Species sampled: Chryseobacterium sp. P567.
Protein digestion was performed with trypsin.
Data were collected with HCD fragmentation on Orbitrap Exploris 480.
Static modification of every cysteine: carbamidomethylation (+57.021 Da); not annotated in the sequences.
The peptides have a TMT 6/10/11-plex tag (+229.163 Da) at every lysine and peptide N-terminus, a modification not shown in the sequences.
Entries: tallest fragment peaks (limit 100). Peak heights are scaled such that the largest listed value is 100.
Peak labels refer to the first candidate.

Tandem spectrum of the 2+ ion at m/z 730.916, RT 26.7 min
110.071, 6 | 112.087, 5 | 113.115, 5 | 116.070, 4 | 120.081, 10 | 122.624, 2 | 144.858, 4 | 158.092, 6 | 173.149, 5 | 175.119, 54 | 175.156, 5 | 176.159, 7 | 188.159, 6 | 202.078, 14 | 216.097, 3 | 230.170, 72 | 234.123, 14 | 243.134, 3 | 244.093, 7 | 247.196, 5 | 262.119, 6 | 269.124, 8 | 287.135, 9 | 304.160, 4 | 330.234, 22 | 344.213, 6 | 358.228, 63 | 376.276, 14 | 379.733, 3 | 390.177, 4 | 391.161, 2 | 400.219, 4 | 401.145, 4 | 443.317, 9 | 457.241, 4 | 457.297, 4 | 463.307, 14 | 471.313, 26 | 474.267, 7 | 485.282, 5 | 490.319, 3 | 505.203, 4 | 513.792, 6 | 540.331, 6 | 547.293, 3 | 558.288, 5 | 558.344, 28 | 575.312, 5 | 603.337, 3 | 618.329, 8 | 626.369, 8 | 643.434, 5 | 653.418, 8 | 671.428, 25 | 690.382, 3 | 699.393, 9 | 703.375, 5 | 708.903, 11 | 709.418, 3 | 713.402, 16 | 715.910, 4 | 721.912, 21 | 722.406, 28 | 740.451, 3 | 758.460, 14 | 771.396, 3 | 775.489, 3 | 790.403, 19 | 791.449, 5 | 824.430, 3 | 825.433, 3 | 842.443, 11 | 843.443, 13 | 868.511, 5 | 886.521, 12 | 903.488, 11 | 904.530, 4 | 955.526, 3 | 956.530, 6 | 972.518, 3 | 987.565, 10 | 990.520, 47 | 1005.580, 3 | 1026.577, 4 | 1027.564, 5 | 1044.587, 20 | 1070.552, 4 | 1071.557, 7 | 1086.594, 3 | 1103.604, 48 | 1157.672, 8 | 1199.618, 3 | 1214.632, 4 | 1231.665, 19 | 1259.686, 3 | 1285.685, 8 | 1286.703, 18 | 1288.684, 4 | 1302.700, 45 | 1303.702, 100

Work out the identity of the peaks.
y1 = 175.12; y2 = 304.16; y4 = 474.27; y5 = 575.31; y6 = 703.38; y7 = 790.40; y8 = 903.49; y9 = 990.52; y10 = 1103.60; b1 = 358.23; b2 = 471.31; b3 = 558.34; b4 = 671.43; b5 = 758.46; b6 = 886.52; b7 = 987.57; b8 = 1044.59; b9 = 1157.67; b10 = 1286.70; y1-NH3 = 158.09; y2-NH3 = 287.14; y3-NH3 = 400.22; y4-NH3 = 457.24; y5-NH3 = 558.29; y9-H2O = 972.52; b3-H2O = 540.33; b4-H2O = 653.42; b5-H2O = 740.45; b6-H2O = 868.51; b8-H2O = 1026.58; b8-NH3 = 1027.56; a1 = 330.23; a2 = 443.32; a4 = 643.43; prec-H2O 2+ = 721.91; prec-NH3 2+ = 722.41; int SQ = 216.10; int LE = 243.13; immonium R-NH3 = 112.09; cleaved tag = 230.17

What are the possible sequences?
1. QISISQTGLER (secure)

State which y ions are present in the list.
y1, y2, y4, y5, y6, y7, y8, y9 and y10.

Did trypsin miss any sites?
Count: 0.

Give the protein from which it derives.
DUF3473 domain-containing protein (EU348_22295, A0A411DTP7, Chryseobacterium indologenes), residues 26 to 36.